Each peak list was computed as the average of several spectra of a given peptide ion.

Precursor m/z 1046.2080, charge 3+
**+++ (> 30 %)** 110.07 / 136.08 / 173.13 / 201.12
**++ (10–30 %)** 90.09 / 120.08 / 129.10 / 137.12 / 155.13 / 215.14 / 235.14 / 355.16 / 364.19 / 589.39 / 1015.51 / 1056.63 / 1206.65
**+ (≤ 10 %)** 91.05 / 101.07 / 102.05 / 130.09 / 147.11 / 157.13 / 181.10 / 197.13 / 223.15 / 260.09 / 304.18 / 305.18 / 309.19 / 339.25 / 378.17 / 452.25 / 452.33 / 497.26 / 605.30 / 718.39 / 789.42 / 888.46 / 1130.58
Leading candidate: SLYVDTAPM(+57.02)R(+57.02)GQIQDIEPEQIH(+57.02)LAIK
Certainty: very low, 20%
Alternatives: SLYVDTAPM(+57.02)R(+57.02)GQIQDIEPE(+57.02)QIHLAIK - very low, 5%; SLYVDTAPM(+57.02)R(+57.02)GQIQDIE(+57.02)PEQIHLAIK - very low, 5%; none of these - medium, 70%
Peak labels (best match):
* 101.07 = immonium Q
* 102.05 = immonium E
* 110.07 = immonium H
* 129.10 = y1-H2O
* 130.09 = y1-NH3
* 136.08 = immonium Y
* 147.11 = y1
* 173.13 = a2
* 201.12 = b2
* 355.16 = int(PEQ)
* 364.19 = b3
* 378.17 = int(YVD)

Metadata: The sample is from Escherichia coli. For these spectra the fragmentation method was HCD.